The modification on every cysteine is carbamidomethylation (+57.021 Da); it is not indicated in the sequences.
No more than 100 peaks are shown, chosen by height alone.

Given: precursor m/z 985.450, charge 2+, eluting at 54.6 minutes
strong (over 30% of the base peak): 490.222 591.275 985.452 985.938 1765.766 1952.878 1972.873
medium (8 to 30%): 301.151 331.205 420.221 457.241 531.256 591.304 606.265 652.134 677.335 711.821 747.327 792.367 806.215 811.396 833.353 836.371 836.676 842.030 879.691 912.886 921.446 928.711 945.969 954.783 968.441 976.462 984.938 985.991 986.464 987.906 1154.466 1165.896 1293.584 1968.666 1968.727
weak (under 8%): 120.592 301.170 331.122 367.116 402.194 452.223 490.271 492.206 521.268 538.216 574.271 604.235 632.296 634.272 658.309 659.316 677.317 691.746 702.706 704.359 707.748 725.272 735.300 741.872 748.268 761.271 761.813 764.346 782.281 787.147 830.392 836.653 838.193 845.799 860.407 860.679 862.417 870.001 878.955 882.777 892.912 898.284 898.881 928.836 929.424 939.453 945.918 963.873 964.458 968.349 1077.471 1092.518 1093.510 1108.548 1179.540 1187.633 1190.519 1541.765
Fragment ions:
m/z 490.222: y5
m/z 591.275: y6
m/z 704.359: y7
m/z 1293.584: y12
m/z 301.151: b3
m/z 677.317: b6
m/z 792.367: b7
m/z 1765.766: y16-H2O
m/z 531.256: b5-H2O
m/z 659.316: b6-H2O
m/z 976.462: prec-H2O++
m/z 985.452: prec++
Potential peptides:
#1 SVNFTQDSNCLLTGGNDK (confidence 0.90)
Modified residues: only the fixed ones; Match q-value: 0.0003; Observed mass: 1968.885 Da; Residues whose order the peaks leave open: S1-N3, F4-Q6, S8-L11, G14-K18

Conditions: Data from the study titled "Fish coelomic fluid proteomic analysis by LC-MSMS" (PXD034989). Proteolytic enzyme: trypsin. Run on timsTOF Pro.